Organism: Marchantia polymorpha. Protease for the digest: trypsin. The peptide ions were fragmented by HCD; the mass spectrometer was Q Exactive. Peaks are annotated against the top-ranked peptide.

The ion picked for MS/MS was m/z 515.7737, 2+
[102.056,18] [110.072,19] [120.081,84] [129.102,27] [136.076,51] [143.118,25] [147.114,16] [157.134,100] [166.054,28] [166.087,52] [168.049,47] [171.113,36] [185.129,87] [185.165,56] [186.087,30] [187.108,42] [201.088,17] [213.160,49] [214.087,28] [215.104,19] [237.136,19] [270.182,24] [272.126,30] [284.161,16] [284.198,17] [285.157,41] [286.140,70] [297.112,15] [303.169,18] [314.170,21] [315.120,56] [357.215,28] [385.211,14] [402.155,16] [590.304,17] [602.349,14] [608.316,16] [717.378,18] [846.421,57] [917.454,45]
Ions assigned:
102.06,imm(E)
129.10,y1-H2O
147.11,y1
157.13,a2
185.13,b2
314.17,b3
602.35,y5
717.38,y6
846.42,y7
917.45,y8
Top candidate: LAEDVNLEK
Probability correct: 99%
Molecular formula: C44H75N11O17; Monoisotopic mass: 1029.5342 Da; Precursor error: -1.4 ppm; Matched intensity: 29%; Cleavages seen: 5 of 8; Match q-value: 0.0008; Protein's organism: Marchantia polymorpha; Precursor neutral mass: 1029.533 Da; Order taken from the database: V5-E8